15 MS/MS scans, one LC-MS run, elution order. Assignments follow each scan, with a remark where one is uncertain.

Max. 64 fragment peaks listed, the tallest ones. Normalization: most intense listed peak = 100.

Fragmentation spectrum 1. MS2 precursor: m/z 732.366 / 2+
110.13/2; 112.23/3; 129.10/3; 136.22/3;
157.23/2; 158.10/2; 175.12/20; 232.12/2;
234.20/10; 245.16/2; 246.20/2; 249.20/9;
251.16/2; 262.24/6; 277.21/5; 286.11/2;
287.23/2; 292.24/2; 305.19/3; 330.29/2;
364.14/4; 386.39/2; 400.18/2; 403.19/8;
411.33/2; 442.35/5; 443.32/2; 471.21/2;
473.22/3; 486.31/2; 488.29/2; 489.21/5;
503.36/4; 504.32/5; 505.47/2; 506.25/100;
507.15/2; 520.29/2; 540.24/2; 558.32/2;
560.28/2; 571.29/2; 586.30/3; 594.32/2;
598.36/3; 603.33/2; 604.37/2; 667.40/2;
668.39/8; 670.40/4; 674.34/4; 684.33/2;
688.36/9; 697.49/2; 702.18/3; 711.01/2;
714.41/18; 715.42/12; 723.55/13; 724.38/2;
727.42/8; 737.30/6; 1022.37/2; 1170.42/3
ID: [+26.0157]-IHSEEDERPIGR
Confidence: highly likely
Calculated mass: 1462.7165 Da | Residues whose order the peaks leave open: I1-H2, S3-E4, E5-D6, P9-I10
Marked peaks:
mz,ion
112.23,a1
175.12,y1
232.12,y2
249.20,a2
277.21,b2
442.35,y4
443.32,y4 13C
486.31,y8^2
598.36,y5
723.55,precursor-H2O^2
727.42,y6
737.30,b6
1022.37,b8

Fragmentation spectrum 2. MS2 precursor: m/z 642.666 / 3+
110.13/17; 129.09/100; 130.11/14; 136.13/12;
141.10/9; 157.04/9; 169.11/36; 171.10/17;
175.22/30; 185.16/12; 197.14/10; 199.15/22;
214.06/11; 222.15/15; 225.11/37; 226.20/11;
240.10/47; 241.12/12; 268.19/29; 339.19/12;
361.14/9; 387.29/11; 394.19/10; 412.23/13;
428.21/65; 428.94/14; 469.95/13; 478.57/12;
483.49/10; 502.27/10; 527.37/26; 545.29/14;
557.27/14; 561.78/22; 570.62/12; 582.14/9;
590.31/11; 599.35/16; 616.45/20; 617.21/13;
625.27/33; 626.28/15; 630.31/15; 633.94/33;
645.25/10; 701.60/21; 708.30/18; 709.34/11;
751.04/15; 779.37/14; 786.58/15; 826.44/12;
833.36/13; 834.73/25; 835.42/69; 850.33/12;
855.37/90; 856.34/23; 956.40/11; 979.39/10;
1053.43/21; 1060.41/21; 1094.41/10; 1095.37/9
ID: EKPAVLGHDEAAYAK[+57.0215]NR
Confidence: more likely than not
Marked peaks:
mz,ion
110.13,H immonium
136.13,Y immonium
157.04,y1-H2O
175.22,y1
240.10,b2-H2O
527.37,y4-H2O
545.29,y4
557.27,y15^3
616.45,y10^2
645.25,y11^2
701.60,y12^2
708.30,y5
709.34,y5 13C
751.04,y13^2
779.37,y6
786.58,y14^2
835.42,y15^2
850.33,y7
979.39,y8
1094.41,y9
1095.37,y9 13C

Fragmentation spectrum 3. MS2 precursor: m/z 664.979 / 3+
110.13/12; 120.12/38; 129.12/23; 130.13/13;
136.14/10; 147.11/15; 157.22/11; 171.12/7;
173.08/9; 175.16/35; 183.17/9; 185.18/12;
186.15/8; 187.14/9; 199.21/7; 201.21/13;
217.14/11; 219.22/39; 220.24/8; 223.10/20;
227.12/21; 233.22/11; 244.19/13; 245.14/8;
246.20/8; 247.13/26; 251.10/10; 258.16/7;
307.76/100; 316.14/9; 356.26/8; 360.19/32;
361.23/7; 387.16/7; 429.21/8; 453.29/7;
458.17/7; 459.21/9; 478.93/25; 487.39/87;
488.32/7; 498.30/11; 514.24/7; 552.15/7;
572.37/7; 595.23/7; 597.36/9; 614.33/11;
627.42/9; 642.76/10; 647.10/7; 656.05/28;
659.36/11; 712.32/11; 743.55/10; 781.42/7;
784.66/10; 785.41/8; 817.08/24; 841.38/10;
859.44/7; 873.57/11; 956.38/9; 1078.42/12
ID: VFIAEDLGC[+57.0215]HM[+15.9949]DEVNVK as its M+1 isotope
Confidence: almost certain
Calculated mass: 1990.9128 Da | Residues whose order the peaks leave open: V1-F2, I3-A4, E5-D6, L7-E13, V14-N15
Marked peaks:
mz,ion
110.13,H immonium
120.12,F immonium
129.12,y1-H2O
147.11,y1
219.22,a2
246.20,y2
247.13,b2
360.19,y3 or b3
459.21,y4
659.36,y11^2
781.42,y13^2
817.08,y14^2 or b14^2
873.57,y15^2

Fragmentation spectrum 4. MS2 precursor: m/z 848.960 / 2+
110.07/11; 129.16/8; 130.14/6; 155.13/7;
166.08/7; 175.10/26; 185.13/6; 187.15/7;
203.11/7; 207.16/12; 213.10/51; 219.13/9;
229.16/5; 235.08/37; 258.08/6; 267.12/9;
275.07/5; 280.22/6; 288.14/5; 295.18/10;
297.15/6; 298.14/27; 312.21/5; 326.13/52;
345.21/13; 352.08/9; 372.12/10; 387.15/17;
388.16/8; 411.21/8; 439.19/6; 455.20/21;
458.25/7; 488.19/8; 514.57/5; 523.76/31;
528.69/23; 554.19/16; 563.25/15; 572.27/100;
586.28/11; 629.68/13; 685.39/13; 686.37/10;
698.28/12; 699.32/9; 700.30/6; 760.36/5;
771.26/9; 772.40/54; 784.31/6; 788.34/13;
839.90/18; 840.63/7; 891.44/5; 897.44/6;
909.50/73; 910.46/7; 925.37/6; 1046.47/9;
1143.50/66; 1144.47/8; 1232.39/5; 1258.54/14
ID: [+26.0157]-EGLIDPHHSVQIGIR
Confidence: highly likely
Calculated mass: 1695.9057 Da | Residues whose order the peaks leave open: E1-G2
Marked peaks:
mz,ion
110.07,H immonium
175.10,y1
185.13,a2
213.10,b2
288.14,y2
298.14,a3
326.13,b3
345.21,y3
387.15,y7^2
411.21,a4
439.19,b4
455.20,y8^2
458.25,y4
523.76,y9^2
554.19,b5
563.25,y10-H2O^2
572.27,y10^2
586.28,y5
685.39,y6
760.36,a7
772.40,y7
788.34,b7
839.90,precursor-H2O^2
891.44,y8-H2O
897.44,a8
909.50,y8
910.46,y8 13C
925.37,b8
1046.47,y9
1143.50,y10
1144.47,y10 13C
1258.54,y11

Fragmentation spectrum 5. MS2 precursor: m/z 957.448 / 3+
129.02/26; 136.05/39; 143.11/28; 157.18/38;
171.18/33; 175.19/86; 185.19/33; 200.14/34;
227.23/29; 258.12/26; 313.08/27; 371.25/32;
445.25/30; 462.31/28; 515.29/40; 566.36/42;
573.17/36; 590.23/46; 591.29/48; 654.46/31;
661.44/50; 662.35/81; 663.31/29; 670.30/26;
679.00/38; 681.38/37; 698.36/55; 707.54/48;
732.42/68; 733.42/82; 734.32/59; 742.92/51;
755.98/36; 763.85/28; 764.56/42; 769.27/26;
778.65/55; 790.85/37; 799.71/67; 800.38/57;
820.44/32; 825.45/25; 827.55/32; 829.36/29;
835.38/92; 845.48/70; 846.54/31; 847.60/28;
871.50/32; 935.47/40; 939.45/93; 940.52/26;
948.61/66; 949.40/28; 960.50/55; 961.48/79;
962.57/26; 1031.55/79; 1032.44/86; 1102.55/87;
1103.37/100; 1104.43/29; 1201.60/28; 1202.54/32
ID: LAQM[+15.9949]QQLSHQ[+0.9840]DDDAAVAADLAAQTGER
Confidence: about even
Not ruled out: LAQM[+15.9949]Q[+0.9840]QLSHQDDDAAVAADLAAQTGER (less likely); LAQM[+15.9949]QQLSHQDDDAAVAADLAAQTGER as its M+1 isotope (less likely); LAQM[+15.9949]QQ[+0.9840]LSHQDDDAAVAADLAAQTGER (less likely)
Marked peaks for the first candidate:
mz,ion
157.18,a2 or y1-H2O
175.19,y1
185.19,b2
313.08,b3
445.25,y4-NH3
462.31,y4
590.23,y5
661.44,y6
681.38,y20^3
698.36,b6-H2O
732.42,y7
764.56,b13^2
829.36,b7
835.38,b15^2
845.48,y8
846.54,y8 13C
960.50,y9
1031.55,y10
1102.55,y11
1201.60,y12

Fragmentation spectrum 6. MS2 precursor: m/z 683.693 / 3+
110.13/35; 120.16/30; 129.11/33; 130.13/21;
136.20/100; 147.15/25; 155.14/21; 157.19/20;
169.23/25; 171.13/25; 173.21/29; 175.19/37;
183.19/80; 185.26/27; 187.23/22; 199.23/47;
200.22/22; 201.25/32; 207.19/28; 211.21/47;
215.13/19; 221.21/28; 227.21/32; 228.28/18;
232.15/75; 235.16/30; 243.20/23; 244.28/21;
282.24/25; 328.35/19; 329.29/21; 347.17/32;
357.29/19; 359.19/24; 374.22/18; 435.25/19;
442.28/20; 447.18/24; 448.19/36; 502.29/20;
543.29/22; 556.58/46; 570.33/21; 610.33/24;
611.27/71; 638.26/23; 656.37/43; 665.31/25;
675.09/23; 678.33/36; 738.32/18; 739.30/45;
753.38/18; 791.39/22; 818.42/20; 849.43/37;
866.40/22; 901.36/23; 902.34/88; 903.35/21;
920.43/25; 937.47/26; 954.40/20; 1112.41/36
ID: ILTEQAPIAPIYQYTN[+0.9840]GR
Confidence: almost certain
Calculated mass: 2048.0579 Da | Residues whose order the peaks leave open: E4-A6, P10-I11
Marked peaks:
mz,ion
136.20,Y immonium
157.19,y1-H2O
175.19,y1
199.23,a2
215.13,y2-NH3
227.21,b2
232.15,y2
328.35,b3
347.17,y3
448.19,y4
556.58,y9^2
611.27,y5
638.26,b6-H2O
656.37,b6
739.30,y6
753.38,b7
849.43,b8-NH3
866.40,b8
902.34,y7
903.35,y7 13C
937.47,b9
1112.41,y9

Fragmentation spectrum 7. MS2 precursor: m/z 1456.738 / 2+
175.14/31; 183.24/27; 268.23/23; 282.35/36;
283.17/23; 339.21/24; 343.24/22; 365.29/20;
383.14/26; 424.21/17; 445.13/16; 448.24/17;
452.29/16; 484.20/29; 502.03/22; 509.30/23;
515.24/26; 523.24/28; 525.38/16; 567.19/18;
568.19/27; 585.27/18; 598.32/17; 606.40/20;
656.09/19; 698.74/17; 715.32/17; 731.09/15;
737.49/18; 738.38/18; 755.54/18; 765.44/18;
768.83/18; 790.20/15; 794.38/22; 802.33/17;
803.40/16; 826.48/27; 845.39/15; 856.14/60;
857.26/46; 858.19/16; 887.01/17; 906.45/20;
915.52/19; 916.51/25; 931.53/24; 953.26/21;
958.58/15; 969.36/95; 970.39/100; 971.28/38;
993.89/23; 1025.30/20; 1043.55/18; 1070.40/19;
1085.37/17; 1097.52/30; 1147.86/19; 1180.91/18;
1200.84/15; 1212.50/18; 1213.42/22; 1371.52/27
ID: GIPIATTTAVALAEHHDKDLPYC[+57.0215]FNR as its M+2 isotope
Confidence: about even
Not ruled out: GIPIATTTAVALAEHHDKDLPYC[+57.0215]FN[+0.9840]R as its M+1 isotope (about even)
Either deamidation, or the instrument picked a heavier isotope.
Marked peaks for the first candidate:
mz,ion
175.14,y1
268.23,b3
424.21,a5
452.29,b5
525.38,a6
737.49,b8-H2O
755.54,b8
826.48,b9
856.14,y6
969.36,y7
1212.50,y9

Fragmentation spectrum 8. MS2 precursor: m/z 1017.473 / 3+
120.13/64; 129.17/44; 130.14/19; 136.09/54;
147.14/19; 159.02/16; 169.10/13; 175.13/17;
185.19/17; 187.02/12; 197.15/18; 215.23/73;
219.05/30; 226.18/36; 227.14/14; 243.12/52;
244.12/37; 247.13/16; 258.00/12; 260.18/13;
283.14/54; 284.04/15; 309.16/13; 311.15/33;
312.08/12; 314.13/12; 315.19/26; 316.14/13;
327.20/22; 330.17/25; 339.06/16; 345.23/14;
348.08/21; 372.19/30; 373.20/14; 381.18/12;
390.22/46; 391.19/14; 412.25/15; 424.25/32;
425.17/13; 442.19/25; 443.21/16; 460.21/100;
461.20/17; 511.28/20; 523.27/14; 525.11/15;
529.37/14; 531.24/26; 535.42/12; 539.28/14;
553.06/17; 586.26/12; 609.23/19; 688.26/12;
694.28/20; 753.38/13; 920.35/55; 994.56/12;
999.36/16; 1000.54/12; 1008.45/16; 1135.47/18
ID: EIFYIDPQTVGYW[+31.9898]EGKGDPEYAPSEK
Confidence: less likely
Marked peaks:
mz,ion
120.13,F immonium
129.17,y1-H2O
136.09,Y immonium
147.14,y1
215.23,a2
243.12,b2
372.19,b3-H2O
390.22,b3
391.19,b3 13C
412.25,y7^2
442.19,y4-H2O
460.21,y4
461.20,y4 13C
531.24,y5
694.28,y6
753.38,a6
920.35,y8
1008.45,b17^2
1135.47,y20^2

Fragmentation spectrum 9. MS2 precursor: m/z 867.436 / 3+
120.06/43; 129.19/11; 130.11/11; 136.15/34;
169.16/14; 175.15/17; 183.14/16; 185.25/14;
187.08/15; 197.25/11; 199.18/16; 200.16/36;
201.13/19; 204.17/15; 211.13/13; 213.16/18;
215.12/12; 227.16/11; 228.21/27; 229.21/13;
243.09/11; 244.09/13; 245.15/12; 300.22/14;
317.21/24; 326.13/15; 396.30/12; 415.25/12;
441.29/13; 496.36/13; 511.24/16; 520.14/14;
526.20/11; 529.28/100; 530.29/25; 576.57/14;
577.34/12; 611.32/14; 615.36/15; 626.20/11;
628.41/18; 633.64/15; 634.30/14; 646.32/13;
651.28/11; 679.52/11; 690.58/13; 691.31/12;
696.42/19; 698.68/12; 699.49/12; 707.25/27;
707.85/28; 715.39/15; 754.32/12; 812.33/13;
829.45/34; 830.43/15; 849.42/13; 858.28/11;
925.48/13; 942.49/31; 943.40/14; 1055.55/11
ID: N[+0.9840]IMEAHGLTNANFMIINSVPDLGK
Confidence: about even
Not ruled out: NIMEAHGLTN[+0.9840]ANFMIINSVPDLGK (less likely); NIMEAHGLTNAN[+0.9840]FMIINSVPDLGK (less likely); NIMEAHGLTNANFMIINSVPDLGK as its M+1 isotope (less likely)
Marked peaks for the first candidate:
mz,ion
120.06,F immonium
130.11,y1-NH3
187.08,y2-NH3
204.17,y2
211.13,b2-H2O
300.22,y3-NH3
317.21,y3
415.25,y4-NH3 or y8^2
511.24,y5-H2O
529.28,y5
530.29,y5 13C
611.32,y6-NH3
628.41,y6
634.30,b12^2
707.85,b13^2
715.39,y7
754.32,b7
829.45,y8
830.43,y8 13C
849.42,b8-H2O
925.48,y9-NH3
942.49,y9
1055.55,y10

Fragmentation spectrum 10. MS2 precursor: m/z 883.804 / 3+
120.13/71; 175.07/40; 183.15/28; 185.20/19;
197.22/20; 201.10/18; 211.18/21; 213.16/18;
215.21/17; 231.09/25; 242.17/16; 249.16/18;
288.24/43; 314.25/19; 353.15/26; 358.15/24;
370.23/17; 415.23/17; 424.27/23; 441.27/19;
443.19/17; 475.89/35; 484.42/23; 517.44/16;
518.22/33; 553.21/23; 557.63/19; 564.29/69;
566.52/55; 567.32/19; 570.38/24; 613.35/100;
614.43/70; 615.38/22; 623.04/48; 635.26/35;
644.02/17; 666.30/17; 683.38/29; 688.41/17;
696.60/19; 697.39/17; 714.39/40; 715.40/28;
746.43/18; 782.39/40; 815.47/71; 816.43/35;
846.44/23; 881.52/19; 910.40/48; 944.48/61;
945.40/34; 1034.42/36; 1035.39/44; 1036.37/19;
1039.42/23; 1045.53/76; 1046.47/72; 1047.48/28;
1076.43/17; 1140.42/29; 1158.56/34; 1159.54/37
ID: FTINGVGSSGNPLFVITETTPVELR as its M+1 isotope
Confidence: highly likely
Calculated mass: 2647.3857 Da | Residues whose order the peaks leave open: F1-T2, I3-N11, P21-E23
Marked peaks:
mz,ion
120.13,F immonium
175.07,y1
231.09,b2-H2O
249.16,b2
288.24,y2
566.52,b12^2
613.35,y5
623.04,b13^2
696.60,b14^2
714.39,y6
815.47,y7
816.43,y7 13C
846.44,b9-NH3
944.48,y8
945.40,y8 13C
1034.42,b11
1045.53,y9
1158.56,y10

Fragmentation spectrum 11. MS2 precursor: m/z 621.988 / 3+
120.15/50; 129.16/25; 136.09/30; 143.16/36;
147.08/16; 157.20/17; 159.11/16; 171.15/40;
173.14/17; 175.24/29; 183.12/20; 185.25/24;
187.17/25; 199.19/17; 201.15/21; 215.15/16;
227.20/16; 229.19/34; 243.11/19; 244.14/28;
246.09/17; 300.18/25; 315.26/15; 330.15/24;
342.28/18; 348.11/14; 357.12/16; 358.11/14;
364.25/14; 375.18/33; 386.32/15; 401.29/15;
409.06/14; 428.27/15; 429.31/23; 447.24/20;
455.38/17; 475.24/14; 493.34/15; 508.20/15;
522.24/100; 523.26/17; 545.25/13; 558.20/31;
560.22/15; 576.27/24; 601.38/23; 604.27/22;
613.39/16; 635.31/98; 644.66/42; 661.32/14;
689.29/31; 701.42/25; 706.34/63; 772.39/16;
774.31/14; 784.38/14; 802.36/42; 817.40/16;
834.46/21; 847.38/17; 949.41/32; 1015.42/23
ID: EW[+31.9898]VELLLDQALFAER
Confidence: highly likely
Calculated mass: 1862.9414 Da | Residues whose order the peaks leave open: E1-W2, A13-E14
Marked peaks:
mz,ion
120.15,F immonium
175.24,y1
348.11,b2
357.12,y3-H2O
375.18,y3
447.24,b3
475.24,y8^2
522.24,y4
523.26,y4 13C
558.20,b4-H2O
576.27,b4
635.31,y5
644.66,y11^2
661.32,a5
689.29,b5
706.34,y6
784.38,b6-H2O
802.36,b6
817.40,y7-NH3
834.46,y7
949.41,y8

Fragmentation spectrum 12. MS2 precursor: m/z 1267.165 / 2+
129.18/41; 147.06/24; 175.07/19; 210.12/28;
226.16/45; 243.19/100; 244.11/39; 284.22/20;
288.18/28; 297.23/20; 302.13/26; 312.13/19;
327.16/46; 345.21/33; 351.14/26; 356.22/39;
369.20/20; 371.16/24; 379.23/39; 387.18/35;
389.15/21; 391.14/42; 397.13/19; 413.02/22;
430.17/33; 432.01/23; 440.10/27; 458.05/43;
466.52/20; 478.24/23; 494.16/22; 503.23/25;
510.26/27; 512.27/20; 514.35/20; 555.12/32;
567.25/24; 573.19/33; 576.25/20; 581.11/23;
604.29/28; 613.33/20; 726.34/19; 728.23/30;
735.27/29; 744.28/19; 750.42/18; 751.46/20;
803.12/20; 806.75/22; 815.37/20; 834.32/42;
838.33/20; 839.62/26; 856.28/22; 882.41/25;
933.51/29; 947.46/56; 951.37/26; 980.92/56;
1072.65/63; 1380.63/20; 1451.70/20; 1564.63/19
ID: DATGIDPVSLIAFDK[+57.0215]VVMTADAVK
Confidence: more likely than not
Marked peaks:
mz,ion
129.18,y1-H2O
147.06,y1
288.18,b3
327.16,b4-H2O
345.21,b4
430.17,a5
432.01,y4
440.10,b5-H2O
458.05,b5
503.23,y5
555.12,b6-H2O
573.19,b6
604.29,y6
726.34,y13^2
735.27,y7
751.46,b8-H2O
834.32,y8
838.33,b9-H2O
839.62,y15^2
856.28,b9
933.51,y9
951.37,b10-H2O
980.92,y18^2
1380.63,y12
1451.70,y13
1564.63,y14

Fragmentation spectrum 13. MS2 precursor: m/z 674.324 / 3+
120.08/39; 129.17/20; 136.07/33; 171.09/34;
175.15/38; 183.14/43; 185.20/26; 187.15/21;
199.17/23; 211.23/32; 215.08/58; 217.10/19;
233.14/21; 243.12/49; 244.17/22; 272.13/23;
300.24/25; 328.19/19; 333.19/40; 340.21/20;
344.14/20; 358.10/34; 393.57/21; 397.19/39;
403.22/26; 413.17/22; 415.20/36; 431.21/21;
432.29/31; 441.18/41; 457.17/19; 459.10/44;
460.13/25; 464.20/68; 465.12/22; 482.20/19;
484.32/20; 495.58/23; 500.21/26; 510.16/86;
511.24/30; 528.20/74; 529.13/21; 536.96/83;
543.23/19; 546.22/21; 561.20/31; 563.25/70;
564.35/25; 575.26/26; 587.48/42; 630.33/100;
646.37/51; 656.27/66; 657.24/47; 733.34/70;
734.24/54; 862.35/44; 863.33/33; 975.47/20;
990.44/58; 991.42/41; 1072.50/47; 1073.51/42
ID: not identified

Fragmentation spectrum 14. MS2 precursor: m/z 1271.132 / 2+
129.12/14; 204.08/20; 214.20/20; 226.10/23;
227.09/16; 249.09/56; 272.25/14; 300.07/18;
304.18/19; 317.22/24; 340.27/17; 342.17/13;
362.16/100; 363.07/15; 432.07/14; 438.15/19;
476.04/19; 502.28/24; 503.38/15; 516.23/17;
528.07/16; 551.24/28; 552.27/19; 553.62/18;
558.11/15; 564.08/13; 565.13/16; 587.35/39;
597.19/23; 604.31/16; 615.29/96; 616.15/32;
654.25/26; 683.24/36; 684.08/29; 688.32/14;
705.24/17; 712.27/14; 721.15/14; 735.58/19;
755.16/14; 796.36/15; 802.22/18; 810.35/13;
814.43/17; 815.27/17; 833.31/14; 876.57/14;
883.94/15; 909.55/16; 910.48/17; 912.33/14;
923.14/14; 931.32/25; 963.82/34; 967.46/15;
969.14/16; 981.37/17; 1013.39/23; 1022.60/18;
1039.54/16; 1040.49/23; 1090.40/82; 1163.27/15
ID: TM[+15.9949]IPGVPQIDAESYILIDYNSGK as its M+1 isotope
Confidence: highly likely
Calculated mass: 2539.2516 Da | Residues whose order the peaks leave open: T1-M2, P4-G5, Q8-Y14, D18-S21, G22-K23
Marked peaks:
mz,ion
129.12,y1-H2O
204.08,y2
249.09,b2
362.16,b3
363.07,b3 13C
516.23,b5
551.24,y5-NH3
587.35,a6
597.19,b6-H2O
615.29,b6
616.15,b6 13C
683.24,y6
712.27,b7
796.36,y7
909.55,y8
963.82,y17^2
1022.60,y9
1040.49,a10
1090.40,y20^2

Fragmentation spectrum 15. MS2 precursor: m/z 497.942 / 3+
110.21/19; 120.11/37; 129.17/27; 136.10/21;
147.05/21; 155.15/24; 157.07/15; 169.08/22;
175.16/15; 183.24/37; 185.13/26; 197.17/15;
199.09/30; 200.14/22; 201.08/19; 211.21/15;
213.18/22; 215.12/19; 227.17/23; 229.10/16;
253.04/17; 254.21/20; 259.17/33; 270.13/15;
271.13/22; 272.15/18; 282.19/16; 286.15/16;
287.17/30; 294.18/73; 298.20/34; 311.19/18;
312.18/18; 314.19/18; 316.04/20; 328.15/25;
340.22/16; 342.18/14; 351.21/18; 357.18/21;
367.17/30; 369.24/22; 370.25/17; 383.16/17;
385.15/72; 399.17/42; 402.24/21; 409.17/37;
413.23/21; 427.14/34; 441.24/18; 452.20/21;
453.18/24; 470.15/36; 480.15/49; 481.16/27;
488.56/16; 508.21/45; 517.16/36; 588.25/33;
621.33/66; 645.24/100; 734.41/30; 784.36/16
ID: [+26.0157]-LFDDAGLILVDFK
Confidence: highly likely
Calculated mass: 1490.8021 Da | Residues whose order the peaks leave open: L1-F2
Marked peaks:
mz,ion
120.11,F immonium
147.05,y1
259.17,a2
287.17,b2
294.18,y2
311.19,y5^2
402.24,b3
409.17,y3
488.56,y9^2
508.21,y4
517.16,b4
588.25,b5
621.33,y5
645.24,b6
734.41,y6

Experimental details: The sample is from Salmonella phage SPN3US. Experimental condition: material: cells; medium: M9CA medium with glucose. Peptides were generated by digestion with trypsin. MS instrument: Orbitrap Fusion Lumos. Fragment m/z values are accurate only to about 0.5.